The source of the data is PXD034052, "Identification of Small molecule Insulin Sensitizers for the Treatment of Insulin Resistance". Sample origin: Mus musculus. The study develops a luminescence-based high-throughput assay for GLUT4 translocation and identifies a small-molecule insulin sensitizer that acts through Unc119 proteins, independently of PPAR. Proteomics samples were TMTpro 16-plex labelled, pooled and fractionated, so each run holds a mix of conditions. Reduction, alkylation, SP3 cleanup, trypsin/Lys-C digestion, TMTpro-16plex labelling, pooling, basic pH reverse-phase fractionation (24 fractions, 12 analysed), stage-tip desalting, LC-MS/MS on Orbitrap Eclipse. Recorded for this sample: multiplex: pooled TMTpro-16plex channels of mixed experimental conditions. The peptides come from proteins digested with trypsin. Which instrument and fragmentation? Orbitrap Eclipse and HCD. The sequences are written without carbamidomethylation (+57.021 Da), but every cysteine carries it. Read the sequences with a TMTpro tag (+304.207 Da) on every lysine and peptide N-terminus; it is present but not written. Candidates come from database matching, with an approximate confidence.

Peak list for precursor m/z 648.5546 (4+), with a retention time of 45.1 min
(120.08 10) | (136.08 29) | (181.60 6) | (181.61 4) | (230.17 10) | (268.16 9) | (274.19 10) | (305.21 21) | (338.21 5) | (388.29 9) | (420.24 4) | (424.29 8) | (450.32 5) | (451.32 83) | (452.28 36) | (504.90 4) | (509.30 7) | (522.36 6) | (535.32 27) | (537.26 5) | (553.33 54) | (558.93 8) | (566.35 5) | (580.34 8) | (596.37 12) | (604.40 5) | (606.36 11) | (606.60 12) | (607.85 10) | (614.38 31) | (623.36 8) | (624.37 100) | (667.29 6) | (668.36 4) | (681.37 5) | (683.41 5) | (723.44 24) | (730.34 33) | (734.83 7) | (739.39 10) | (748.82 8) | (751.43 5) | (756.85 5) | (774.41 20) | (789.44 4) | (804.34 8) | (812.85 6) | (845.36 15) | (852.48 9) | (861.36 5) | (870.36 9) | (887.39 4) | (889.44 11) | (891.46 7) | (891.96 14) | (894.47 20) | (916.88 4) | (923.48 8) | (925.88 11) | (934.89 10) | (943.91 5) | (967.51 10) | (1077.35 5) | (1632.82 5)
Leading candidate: FTAVEDQYYCVDCYK, carrying a sodium ion in place of a proton (+21.982 Da) at an undetermined site
Assignment confidence: fairly confident, 90%
Protein: Four and a half LIM domains protein 1 (Fhl1, P97447)
Position in protein: 200-214
Organism: Mus musculus
Precursor neutral mass: 2590.189 Da
Peaks accounted for: 624.37 b3, 451.32 y1, 553.33 b2, 452.28 b1, 614.38 y2, 136.08 imm Y, 535.32 b2-18, 723.44 b4, 305.21 cleaved tag, 774.41 y3, 596.37 a3, 606.36 b3-18, 925.88 y11-18^2+, 120.08 imm F, 967.51 b6, 934.89 y11^2+, 870.36 y10^2+, 852.48 b5, 804.34 y9-17^2+, 424.29 a1, 748.82 y8^2+, 812.85 y9^2+, 667.29 y7^2+, 861.36 y10-18^2+